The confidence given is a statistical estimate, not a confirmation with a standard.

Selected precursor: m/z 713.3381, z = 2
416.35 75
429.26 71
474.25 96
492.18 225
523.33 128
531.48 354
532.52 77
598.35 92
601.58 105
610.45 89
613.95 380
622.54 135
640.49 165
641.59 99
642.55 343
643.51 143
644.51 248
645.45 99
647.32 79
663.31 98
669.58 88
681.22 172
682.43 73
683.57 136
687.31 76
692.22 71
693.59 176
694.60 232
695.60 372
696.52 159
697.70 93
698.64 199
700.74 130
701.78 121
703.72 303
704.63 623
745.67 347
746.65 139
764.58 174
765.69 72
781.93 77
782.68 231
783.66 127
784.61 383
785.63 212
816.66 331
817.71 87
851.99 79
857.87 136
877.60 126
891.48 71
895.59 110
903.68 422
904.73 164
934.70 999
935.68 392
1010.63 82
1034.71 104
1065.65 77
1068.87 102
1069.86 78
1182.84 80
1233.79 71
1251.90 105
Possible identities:
1) FDEMSATIDQIR (0.99)
Molecular formula: C60H96N16O22S; Precursor error: +0.7 ppm; Bond coverage: 7 of 11; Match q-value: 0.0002; Neutral mass: 1424.662 Da
Annotated peaks:
416.35  y(3)
531.48  y(4)
644.51  y(5)
745.67  y(6)
816.66  y(7)
903.68  y(8)
1034.71  y(9)
523.33  b(4)
610.45  b(5)
895.59  b(8)
1010.63  b(9)
877.60  b(8)-18
1233.79  b(11)-18
704.63  precursor-18^2
532.52  y(4) 13C
645.45  y(5) 13C
746.65  y(6) 13C
817.71  y(7) 13C
904.73  y(8) 13C

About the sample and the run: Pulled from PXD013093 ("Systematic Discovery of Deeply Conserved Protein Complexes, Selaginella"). The biological source of the sample is Selaginella moellendorffii. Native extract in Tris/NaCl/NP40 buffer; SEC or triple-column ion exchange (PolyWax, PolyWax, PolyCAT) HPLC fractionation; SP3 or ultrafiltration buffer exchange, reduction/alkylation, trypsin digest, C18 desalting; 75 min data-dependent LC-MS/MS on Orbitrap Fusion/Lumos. Sample details: run type: fraction series; material: green tissue; extract: native protein extract, size exclusion chromatography; fraction: SEC fraction 04. Digested with trypsin. MS/MS acquired on Orbitrap Fusion Lumos. Fragment tolerance: 0.5 m/z.